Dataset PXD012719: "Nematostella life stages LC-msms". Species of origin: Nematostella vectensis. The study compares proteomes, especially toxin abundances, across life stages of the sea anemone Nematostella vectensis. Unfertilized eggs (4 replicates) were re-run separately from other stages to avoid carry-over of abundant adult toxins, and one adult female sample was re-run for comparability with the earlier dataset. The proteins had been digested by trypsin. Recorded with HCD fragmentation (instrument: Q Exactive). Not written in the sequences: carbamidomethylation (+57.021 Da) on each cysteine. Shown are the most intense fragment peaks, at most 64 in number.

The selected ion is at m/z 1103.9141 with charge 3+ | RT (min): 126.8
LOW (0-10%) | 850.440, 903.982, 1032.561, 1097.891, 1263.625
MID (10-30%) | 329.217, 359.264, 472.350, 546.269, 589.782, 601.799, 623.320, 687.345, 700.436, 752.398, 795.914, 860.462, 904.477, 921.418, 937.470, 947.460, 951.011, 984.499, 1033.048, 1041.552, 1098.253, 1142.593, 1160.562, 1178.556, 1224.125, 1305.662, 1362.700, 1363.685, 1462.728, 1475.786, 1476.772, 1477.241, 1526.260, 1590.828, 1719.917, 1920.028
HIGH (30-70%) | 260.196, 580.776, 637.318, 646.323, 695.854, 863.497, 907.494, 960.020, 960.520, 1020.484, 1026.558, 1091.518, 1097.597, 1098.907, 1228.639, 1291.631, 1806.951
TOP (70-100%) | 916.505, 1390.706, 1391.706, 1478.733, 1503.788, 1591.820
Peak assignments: 260.20 = y2 +LK, 359.26 = y3 +V, 472.35 = y4 +L, 700.44 = y6 +NN, 863.50 = y7 +Y, 1026.56 = y8 +Y, 1097.60 = y9 +A, 1228.64 = y10 +M, 1391.71 = y11 +Y, 1478.73 = y12 +S, 1591.82 = y13 +L, 1719.92 = y14 +K, 860.46 = y14²⁺, 1806.95 = y15 +S, 903.98 = y15²⁺, 1920.03 = y16 +I, 960.52 = y16²⁺, 921.42 = b8, 1020.48 = b9 +V, 1091.52 = b10 +A, 546.27 = b10²⁺, 1178.56 = b11 +S, 589.78 = b11²⁺, 1291.63 = b12 +L, 646.32 = b12²⁺, 1390.71 = b13 +V, 695.85 = b13²⁺, 1503.79 = b14 +I, 752.40 = b14²⁺, 1590.83 = b15 +S, 795.91 = b15²⁺, 916.51 = b17²⁺ +KL, 960.02 = b18²⁺ +S, 1041.55 = b19²⁺ +Y, 1142.59 = b21²⁺ +MA, 1224.13 = b22²⁺ +Y, 1305.66 = b23²⁺ +Y, 580.78 = b11-H2O²⁺, 637.32 = b12-H2O²⁺, 687.35 = b13-NH3²⁺, 907.49 = b17-H2O²⁺, 951.01 = b18-H2O²⁺, 1033.05 = b19-NH3²⁺, 329.22 = int ISK, 904.48 = y15²⁺ 13C
Leading candidate: SYGQRSNQVASLVISKLSYMAYYNNLVLK (firm)
Modified residues: none; Chemical formula: C149H237N39O44S; Theoretical neutral mass: 3308.7227 Da; Intensity explained: 84%; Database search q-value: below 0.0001; Species: Nematostella vectensis; Precursor neutral mass: 3308.720 Da; Residues the ladder does not order: S1-Q8, L28-K29